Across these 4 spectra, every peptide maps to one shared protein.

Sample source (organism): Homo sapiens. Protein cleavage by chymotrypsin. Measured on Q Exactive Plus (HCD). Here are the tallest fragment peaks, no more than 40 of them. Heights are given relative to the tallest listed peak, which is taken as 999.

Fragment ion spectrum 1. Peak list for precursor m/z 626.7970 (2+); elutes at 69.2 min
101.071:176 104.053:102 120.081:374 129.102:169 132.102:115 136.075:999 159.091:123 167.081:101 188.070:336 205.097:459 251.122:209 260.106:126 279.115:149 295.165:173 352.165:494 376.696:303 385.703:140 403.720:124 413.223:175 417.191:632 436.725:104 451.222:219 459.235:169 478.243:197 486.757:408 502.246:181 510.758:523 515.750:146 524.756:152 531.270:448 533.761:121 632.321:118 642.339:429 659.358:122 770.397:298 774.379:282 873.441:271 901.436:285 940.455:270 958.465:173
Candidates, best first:
  RMEPKQMFW (confidence 0.90)
Fragment assignments: {"205.097": "y1", "352.165": "y2", "417.191": "b3", "642.339": "b5", "770.397": "b6", "385.703": "b6++", "901.436": "b7", "451.222": "b7++", "524.756": "b8++", "376.696": "b6-H2O++", "515.750": "b8-H2O++", "873.441": "a7", "632.321": "PKQMF internal", "101.071": "Q immonium", "104.053": "M immonium", "120.081": "F immonium", "159.091": "W immonium"}

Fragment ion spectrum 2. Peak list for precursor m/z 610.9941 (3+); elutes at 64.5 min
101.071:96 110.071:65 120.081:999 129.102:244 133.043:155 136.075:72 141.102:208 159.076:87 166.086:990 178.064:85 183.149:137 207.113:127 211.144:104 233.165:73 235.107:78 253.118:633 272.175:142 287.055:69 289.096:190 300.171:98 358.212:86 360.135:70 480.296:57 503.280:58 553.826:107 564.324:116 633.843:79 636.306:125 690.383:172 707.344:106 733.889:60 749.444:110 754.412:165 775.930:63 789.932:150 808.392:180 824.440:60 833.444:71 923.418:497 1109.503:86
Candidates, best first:
  KAVQHGKPIFIC[Carbamidomethyl]QASF (confidence 0.99)
Fragment assignments: {"166.086": "y1", "253.118": "y2", "564.324": "b5", "749.444": "b7", "480.296": "b9++", "553.826": "b10++", "690.383": "b12++", "754.412": "b13++", "789.932": "b14++", "833.444": "b15++", "235.107": "y2-H2O", "141.102": "b3-H2O++", "824.440": "b15-H2O++", "159.076": "AS internal", "183.149": "PI-CO internal", "211.144": "PI internal", "289.096": "C[Carbamidomethyl]Q internal", "358.212": "PIF internal", "360.135": "C[Carbamidomethyl]QA internal", "101.071": "Q immonium", "110.071": "H immonium", "120.081": "F immonium", "133.043": "C(cam) immonium"}

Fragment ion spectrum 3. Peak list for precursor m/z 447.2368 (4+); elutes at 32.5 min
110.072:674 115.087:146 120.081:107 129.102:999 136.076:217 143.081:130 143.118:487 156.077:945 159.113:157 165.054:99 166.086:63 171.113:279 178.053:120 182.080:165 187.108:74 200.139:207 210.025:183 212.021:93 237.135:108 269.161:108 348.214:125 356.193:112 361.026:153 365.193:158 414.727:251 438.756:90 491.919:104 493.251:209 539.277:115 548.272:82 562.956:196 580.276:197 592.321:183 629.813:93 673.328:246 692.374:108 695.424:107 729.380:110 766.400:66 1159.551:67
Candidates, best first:
  VAAAKSVSEDVHVHSLH (confidence 0.99)
Fragment assignments: {"156.077": "y1", "269.161": "y2", "356.193": "y3", "493.251": "y4", "592.321": "y5", "729.380": "y6", "365.193": "y6++", "414.727": "y7++", "1159.551": "y10", "580.276": "y10++", "629.813": "y11++", "673.328": "y12++", "491.919": "y13+++", "539.277": "y15+++", "562.956": "y16+++", "171.113": "b2", "143.118": "a2", "115.087": "AA-CO internal", "143.081": "AA internal", "159.113": "SV-CO internal", "187.108": "SV internal", "200.139": "AK internal", "237.135": "VH internal", "110.072": "H immonium"}

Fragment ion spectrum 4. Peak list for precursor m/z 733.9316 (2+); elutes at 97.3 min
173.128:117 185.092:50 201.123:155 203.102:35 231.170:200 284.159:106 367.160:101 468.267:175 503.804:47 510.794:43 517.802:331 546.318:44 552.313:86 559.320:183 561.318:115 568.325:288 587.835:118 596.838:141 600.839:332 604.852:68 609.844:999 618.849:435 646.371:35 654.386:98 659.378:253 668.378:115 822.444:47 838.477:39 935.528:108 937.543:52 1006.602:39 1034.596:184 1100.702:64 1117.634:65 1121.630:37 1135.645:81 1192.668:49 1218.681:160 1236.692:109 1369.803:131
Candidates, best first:
  PPGDLRSVLVTTVL (confidence 0.99)
Fragment assignments: {"231.170": "y2", "1100.702": "y10", "1369.803": "y13", "367.160": "b4", "822.444": "b8", "935.528": "b9", "468.267": "b9++", "1034.596": "b10", "517.802": "b10++", "1135.645": "b11", "568.325": "b11++", "1236.692": "b12", "618.849": "b12++", "668.378": "b13++", "1117.634": "b11-H2O", "559.320": "b11-H2O++", "1218.681": "b12-H2O", "609.844": "b12-H2O++", "659.378": "b13-H2O++", "1006.602": "a10", "173.128": "VT-CO internal", "185.092": "TT-H2O internal", "201.123": "VT internal", "203.102": "TT internal"}

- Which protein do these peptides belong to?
  Acyl-coenzyme A thioesterase 8 (ACOT8, O14734).

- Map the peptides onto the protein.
  PPGDLRSVLVTTVL (19-32), VAAAKSVSEDVHVHSLH (65-81), KAVQHGKPIFICQASF (113-128), RMEPKQMFW (200-208).

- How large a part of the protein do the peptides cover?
  The coverage comes to 56 of 319 residues, or 18%.